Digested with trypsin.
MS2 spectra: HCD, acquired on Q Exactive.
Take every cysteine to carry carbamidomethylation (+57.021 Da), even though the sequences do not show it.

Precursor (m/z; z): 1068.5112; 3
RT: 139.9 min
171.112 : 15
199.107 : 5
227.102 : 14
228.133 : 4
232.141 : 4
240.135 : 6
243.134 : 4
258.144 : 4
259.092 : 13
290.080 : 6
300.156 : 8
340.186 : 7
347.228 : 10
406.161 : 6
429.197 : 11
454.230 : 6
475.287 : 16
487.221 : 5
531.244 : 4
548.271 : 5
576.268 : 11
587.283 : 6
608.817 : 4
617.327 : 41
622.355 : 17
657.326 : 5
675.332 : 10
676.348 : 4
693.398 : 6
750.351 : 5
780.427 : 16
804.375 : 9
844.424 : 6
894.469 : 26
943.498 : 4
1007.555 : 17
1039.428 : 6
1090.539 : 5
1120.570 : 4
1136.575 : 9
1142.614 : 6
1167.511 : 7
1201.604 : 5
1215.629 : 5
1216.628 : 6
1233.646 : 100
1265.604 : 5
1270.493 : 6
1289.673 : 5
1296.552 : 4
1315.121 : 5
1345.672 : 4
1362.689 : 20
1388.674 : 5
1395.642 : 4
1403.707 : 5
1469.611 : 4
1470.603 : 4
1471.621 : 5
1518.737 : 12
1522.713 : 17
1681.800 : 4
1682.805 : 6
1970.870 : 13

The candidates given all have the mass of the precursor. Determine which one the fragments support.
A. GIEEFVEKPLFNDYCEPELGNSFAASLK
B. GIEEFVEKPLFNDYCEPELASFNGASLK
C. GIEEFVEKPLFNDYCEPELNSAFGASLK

It is C, GIEEFVEKPLFNDYCEPELNSAFGASLK. Matched fragment ions of the b and y series: 20 for A, 21 for B and 23 for C.

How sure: near certain, 99%
Peak labels:
* 1233.65 = y12
* 617.33 = y12++
* 894.47 = y9
* 1362.69 = y13
* 1007.56 = y10
* 622.36 = y6
* 1522.71 = y14
* 780.43 = y8
* 475.29 = y5
* 171.11 = b2
* 227.10 = internal EP
* 1970.87 = b16
* 259.09 = internal EE
* 1518.74 = b13
* 576.27 = b5
* 429.20 = b4
* 347.23 = y3
* 675.33 = b6
* 804.38 = b7
* 300.16 = b3
* 340.19 = internal PEL
* 1682.81 = b14 isotope
* 1142.61 = b10
* 290.08 = internal CE
* 1216.63 = y12-NH3
* 406.16 = internal EEF
* 587.28 = internal PLFND
* 454.23 = internal PELN
* 240.14 = internal EK-H2O
* 693.40 = y7
* 548.27 = a5
* 1289.67 = b11
* 1403.71 = b12
* 199.11 = internal EP-CO
* 657.33 = b6-H2O
* 1215.63 = y12-H2O
* 228.13 = internal LN
* 258.14 = internal EK
* 1681.80 = b14
* 243.13 = internal IE
* 1345.67 = y13-NH3
* 608.82 = y12-NH3++